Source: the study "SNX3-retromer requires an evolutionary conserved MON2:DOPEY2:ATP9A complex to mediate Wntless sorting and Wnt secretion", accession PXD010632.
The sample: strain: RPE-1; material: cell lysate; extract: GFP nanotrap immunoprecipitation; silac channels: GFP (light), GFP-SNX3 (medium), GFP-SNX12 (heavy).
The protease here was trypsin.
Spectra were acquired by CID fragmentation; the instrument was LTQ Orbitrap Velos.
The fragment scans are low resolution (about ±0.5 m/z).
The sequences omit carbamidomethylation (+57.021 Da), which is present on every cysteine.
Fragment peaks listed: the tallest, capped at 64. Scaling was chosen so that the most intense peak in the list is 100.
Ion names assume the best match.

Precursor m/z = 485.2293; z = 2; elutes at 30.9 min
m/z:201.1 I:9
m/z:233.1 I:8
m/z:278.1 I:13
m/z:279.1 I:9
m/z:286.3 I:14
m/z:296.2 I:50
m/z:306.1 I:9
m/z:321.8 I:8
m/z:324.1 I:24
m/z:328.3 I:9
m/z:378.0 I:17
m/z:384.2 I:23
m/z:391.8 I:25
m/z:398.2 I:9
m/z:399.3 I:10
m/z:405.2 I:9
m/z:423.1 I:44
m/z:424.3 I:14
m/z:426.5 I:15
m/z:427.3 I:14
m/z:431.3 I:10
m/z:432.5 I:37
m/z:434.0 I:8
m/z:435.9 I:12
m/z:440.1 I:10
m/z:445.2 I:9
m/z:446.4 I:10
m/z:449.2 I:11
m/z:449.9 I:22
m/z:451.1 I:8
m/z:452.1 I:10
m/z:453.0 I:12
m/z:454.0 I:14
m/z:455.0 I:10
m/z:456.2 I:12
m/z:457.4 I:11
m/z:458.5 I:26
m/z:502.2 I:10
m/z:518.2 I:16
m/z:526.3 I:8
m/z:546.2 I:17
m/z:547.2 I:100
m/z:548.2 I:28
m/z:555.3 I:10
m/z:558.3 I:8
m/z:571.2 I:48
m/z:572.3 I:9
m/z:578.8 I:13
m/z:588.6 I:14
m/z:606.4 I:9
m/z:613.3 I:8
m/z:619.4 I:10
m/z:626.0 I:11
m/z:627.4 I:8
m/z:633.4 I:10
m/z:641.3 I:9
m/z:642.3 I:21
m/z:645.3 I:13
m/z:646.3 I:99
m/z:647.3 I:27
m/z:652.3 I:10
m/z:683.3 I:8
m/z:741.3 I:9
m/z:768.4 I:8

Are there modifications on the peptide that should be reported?
Yes. To report: a heavy SILAC label on R7.

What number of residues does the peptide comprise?
A total of 7 residues.

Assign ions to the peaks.
384.2 = y3, 547.2 = y4, 646.3 = y5, 324.1 = b2, 423.1 = b3, 306.1 = b2-H2O, 296.2 = a2, 405.2 = b3-H2O or y6^2, 424.3 = b3 13C, 548.2 = y4 13C, 647.3 = y5 13C

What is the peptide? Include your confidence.
1. CYVYQAR[Label:13C(6)15N(4)] - 0.95

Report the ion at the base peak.
The ion y4 accounts for m/z 547.2: the last 4 residues (YQAR), charge 1+.

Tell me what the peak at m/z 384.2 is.
m/z 384.2 is due to y3, that is, the last 3 residues (QAR), charge 1+.

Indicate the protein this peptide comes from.
Myoferlin (MYOF, Q9NZM1), residues 1143 to 1149.

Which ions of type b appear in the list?
b2 and b3.